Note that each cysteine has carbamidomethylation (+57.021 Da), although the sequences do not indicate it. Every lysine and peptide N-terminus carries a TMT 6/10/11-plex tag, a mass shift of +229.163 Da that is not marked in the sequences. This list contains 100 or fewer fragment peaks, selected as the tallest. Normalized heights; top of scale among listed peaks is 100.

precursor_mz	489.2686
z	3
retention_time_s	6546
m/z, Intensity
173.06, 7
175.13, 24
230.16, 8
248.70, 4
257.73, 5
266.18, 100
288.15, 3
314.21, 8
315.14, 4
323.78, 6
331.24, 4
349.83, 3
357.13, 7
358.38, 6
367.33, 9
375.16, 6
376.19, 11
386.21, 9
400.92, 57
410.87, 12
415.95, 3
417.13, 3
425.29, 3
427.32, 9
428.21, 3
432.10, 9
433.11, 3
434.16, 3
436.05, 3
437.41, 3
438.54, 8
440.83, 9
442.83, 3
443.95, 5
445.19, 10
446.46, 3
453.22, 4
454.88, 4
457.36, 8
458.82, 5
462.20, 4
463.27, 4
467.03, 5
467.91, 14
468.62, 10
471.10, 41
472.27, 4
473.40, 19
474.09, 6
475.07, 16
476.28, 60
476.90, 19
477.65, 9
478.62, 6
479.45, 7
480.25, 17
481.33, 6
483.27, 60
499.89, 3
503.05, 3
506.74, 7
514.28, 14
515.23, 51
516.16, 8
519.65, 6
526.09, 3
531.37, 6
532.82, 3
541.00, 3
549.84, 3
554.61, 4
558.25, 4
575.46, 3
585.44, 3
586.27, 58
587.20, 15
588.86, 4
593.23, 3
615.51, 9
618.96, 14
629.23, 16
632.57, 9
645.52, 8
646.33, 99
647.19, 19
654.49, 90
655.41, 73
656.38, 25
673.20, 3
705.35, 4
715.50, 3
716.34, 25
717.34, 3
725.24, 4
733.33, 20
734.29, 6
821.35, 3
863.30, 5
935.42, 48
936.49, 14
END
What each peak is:
175.13: y1 +R
331.24: y2 +R
531.37: y4 +SL
266.18: y4²⁺
440.83: y7²⁺ +FSD
476.28: y8²⁺ +A
386.21: b2 +GV
515.23: b3 +E
586.27: b4 +A
410.87: b6²⁺ +FS
935.42: b7 +D
427.32: y3-NH3
514.28: y4-NH3
716.34: y6-NH3
367.33: y6²⁺ or b5²⁺
646.33: y5 or b10²⁺
733.33: y6 or b5
483.27: p-H2O³⁺
428.21: y3-NH3+i
516.16: b3+i
587.20: b4+i
717.34: y6-NH3+i
936.49: b7+i
Best hit: GVEAFSDSLRR
P(correct): 0.75
Lower-ranked matches: GVEAFSDSIRR (0.25)
These differ only by I and L, which have the same mass.
Observed mass: 1464.784 Da

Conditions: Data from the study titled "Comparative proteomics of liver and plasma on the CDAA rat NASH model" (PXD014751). In terms of species, the sample is from Rattus norvegicus. Sample conditions: strain: Han Wistar (RjHan:WI); time: 12 weeks on diet; diet: CDAA and CSAA animals mixed in one TMT plex. The proteins were cleaved with trypsin. Instrument: Orbitrap Fusion Lumos (fragmentation by CID). Fragment m/z values are accurate only to about 0.5.